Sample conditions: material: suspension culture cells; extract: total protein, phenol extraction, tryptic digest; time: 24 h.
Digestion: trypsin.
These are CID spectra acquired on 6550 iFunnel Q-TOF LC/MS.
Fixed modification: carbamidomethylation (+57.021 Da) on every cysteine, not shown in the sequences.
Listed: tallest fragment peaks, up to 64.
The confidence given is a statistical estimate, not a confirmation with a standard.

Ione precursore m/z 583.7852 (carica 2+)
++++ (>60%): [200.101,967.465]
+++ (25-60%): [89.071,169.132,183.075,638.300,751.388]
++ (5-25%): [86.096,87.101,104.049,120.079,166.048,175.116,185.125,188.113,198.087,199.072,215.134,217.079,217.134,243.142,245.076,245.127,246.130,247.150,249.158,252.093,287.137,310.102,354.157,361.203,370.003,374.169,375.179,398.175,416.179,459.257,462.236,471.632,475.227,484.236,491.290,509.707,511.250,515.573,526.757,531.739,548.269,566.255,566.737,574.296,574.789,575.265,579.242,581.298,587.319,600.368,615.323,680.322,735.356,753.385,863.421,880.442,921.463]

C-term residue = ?
R, arginine.

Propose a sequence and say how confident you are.
AQSELYNWR
Reliability: almost certain

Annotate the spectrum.
86.096: imm(L/I), 175.116: y1, 183.075: b2-NH3, 200.101: b2, 287.137: b3, 361.203: y2, 398.175: b4-H2O, 416.179: b4, 475.227: y7-H2O++, 484.236: y7++, 511.250: b5-H2O, 548.269: y8++, 574.789: parent-H2O++, 575.265: parent-NH3++, 638.300: y4, 751.388: y5, 863.421: y6-NH3, 880.442: y6, 967.465: y7

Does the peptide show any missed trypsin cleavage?
Zero.

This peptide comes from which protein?
Phosphoserine aminotransferase (L484_026578, W9SMR2, Morus notabilis), residues 83 to 91.